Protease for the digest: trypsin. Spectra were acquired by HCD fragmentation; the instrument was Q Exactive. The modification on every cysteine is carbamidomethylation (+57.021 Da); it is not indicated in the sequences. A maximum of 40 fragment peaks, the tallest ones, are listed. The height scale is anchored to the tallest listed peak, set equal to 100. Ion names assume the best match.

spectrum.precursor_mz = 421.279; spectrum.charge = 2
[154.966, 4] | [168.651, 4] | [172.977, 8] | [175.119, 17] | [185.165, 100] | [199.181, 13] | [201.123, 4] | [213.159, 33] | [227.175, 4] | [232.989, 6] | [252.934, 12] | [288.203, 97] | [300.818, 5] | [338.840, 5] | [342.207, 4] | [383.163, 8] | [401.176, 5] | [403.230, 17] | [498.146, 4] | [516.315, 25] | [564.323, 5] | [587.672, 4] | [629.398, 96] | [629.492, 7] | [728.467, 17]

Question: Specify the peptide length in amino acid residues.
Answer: It has 7 residues.

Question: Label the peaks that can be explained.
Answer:
ion	m/z
y(1) +R	175.119
y(2) +L	288.203
y(3) +D	403.230
y(4) +I	516.315
y(5) +I	629.398
y(6) +V	728.467
b(2) +LV	213.159
a(2)	185.165
internal II-CO	199.181
internal II	227.175

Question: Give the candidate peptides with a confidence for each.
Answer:
1. LVIIDLR (0.99)

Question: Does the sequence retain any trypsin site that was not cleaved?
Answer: No missed cleavages.

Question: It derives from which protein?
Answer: Sulfurtransferase (rhdA2, O67668), residues 36 to 42.

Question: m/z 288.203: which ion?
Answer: Identity of m/z 288.203: y(2) - the last 2 residues (LR), charge 1+.